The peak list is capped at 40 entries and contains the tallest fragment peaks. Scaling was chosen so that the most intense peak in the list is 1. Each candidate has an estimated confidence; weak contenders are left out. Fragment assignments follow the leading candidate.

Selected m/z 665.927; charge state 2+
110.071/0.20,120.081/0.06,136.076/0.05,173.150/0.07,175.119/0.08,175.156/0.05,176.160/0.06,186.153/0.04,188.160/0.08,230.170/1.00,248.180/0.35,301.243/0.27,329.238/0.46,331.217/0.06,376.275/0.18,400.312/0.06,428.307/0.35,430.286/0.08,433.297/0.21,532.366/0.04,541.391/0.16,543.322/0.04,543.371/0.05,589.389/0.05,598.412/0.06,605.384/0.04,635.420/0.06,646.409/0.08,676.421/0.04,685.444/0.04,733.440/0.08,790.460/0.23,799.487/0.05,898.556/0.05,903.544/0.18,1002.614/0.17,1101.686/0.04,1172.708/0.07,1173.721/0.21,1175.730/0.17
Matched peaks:
y1 +K(+229.16)	376.275
y2 +G	433.297
y3 +V	532.366
y4 +G	589.389
y5 +G	646.409
y6 +S	733.440
y7 +G	790.460
y8 +L	903.544
y9 +V	1002.614
b1 +(+229.16)-V	329.238
b2 +V	428.307
b3 +L	541.391
b4 +G	598.412
b5 +S	685.444
b7 +GG	799.487
b8 +V	898.556
a1	301.243
a2	400.312
intact tag	230.170
Call: (+229.16)-VVLGSGGVGK(+229.16), probability 99%
Molecular formula: C54[13C]8H109N13[15N]2O16
Backbone bonds with an ion: 9 of 9
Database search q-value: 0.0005
Termini: one end was not made by the enzyme

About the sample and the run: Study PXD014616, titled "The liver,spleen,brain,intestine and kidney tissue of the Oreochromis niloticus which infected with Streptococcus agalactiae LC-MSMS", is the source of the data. Taxon: Oreochromis niloticus niloticus. Tissue lysis in urea/SDS, reduction, alkylation, trypsin digestion, TMT labelling, pooling, high-pH reversed-phase fractionation, then nanoLC C18 with Q Exactive MS/MS (m/z 350-1300). Recorded for this sample: fraction: 10. The protease here was trypsin. Note that the data were acquired on Q Exactive with HCD fragmentation.